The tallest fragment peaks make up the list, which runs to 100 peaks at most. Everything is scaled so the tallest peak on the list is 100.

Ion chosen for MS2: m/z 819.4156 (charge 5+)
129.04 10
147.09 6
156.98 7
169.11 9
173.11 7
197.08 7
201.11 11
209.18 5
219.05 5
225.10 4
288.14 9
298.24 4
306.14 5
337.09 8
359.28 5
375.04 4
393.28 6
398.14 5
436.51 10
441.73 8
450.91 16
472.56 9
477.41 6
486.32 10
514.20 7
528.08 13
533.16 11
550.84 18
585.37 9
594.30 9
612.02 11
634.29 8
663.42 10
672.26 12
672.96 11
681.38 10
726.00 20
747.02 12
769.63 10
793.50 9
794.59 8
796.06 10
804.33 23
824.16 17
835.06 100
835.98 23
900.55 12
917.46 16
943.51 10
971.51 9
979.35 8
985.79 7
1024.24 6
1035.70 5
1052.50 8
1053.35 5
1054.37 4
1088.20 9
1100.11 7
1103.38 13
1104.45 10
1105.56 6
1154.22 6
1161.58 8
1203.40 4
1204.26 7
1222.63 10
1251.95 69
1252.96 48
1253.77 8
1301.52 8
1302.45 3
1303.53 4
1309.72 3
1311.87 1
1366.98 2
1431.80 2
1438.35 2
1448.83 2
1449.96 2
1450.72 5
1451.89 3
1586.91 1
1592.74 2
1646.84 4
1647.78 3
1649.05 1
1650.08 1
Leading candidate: RGGKDVSAEAESSSMVPVTTEEAKPVPMPAHIAVTPSTTK
Estimated probability: 0.99
Elemental formula: C174H290N48O61S2; Calculated mass: 4092.0507 Da; Bonds covered: 21 of 39; From protein: Rap guanine nucleotide exchange factor 2 (Rapgef2, Q8CHG7); Measured neutral mass: 4092.042 Da; Order not shown by the fragments: R1-D5, V6-E9, E21-K24, P25-V26, P27-M28, P29-A30, A33-V34, P36-T39
What each peak is: a1 or y1-H2O at 129.04 | y1 at 147.09 | b2-NH3 at 197.08 | b9^2 at 450.91 | b10^2 at 486.32 | b5 at 514.20 | y10^2 at 528.08 | y5 at 533.16 | b11^2 at 550.84 | a6 or b12-H2O^2 at 585.37 | b12^2 at 594.30 | y12^2 at 612.02 | y6 at 634.29 | a7 or b14-H2O^2 at 672.26 | b14^2 at 681.38 | y14^2 at 726.00 | b15^2 at 747.02 | y22^3 at 769.63 | y8 at 804.33 | y16^2 at 824.16 | y24^3 at 835.06 | b9 or y9-NH3 at 900.55 | y9 at 917.46 | a10 at 943.51 | b10 at 971.51 | y20^2 at 1052.50 | y21^2 at 1103.38 | y23^2 at 1203.40 | y12 at 1222.63 | y24^2 at 1251.95 | y25^2 at 1301.52 | y26^2 at 1366.98 | y14 at 1450.72 | y14 isotope at 1451.89 | y16 at 1646.84 | y16 isotope at 1647.78

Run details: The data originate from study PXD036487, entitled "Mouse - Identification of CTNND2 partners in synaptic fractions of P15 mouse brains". The sample was sourced from Mus musculus. Sample conditions: strain: Swiss; material: brain synaptic membrane fraction; time: postnatal day 15. Enzyme used for proteolysis: trypsin. The mass spectrometer used was Orbitrap Fusion, with HCD as the fragmentation method. Low-resolution MS/MS; allow 0.5 m/z on fragment masses.